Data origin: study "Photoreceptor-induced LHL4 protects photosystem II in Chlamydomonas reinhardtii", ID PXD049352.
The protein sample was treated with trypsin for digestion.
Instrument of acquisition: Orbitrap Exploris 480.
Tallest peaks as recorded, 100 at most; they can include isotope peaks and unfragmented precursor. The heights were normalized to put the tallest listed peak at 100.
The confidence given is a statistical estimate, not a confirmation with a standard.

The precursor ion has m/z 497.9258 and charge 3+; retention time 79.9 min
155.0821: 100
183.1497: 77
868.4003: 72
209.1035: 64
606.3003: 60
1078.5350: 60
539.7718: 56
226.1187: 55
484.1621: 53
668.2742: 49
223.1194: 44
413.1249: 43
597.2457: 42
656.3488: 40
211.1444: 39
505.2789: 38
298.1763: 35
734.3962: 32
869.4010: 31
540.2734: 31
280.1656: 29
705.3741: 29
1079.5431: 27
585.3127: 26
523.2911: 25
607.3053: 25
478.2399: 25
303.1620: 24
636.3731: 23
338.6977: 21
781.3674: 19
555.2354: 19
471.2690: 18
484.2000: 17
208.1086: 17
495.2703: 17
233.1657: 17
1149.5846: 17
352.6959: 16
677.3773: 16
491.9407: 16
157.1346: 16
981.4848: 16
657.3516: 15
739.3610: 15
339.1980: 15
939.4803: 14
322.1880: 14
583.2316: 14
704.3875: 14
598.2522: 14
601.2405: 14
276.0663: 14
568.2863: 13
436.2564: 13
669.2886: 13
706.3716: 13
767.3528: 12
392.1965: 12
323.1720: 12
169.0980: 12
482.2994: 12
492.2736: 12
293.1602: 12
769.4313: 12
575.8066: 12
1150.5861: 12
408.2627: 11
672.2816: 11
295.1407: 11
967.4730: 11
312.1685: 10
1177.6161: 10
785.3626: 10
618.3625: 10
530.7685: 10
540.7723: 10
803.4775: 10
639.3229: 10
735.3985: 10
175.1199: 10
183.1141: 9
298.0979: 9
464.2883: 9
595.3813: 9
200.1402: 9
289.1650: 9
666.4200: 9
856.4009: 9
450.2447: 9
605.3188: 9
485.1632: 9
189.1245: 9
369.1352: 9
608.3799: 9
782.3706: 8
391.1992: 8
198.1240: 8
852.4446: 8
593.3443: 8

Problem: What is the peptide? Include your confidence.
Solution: GPAPLSLALAHC[+57.0215]DVA 0.99

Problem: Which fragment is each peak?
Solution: b2+ 155.0821, y2+ 189.1245, a3+ 198.1240, b3-H2O+ 208.1086, b3+ 226.1187, internal-PLS-H2O 280.1656, internal-PLS 298.1763, internal-LAH 322.1880, b4+ 323.1720, internal-AHC[+57.0215] 369.1352, a5+ 408.2627, internal-HC[+57.0215]D 413.1249, b5+ 436.2564, internal-PLSLA 482.2994, internal-AHC[+57.0215]D 484.1621, internal-AHC[+57.0215]D 13C 485.1632, b6-H2O+ 505.2789, b6+ 523.2911, y5-H2O+ 583.2316, internal-PLSLAL 595.3813, y5+ 601.2405, a7+ 608.3799, b7-H2O+ 618.3625, b7+ 636.3731, y6+ 672.2816, y7-H2O+ 767.3528, y7+ 785.3626, y8+ 856.4009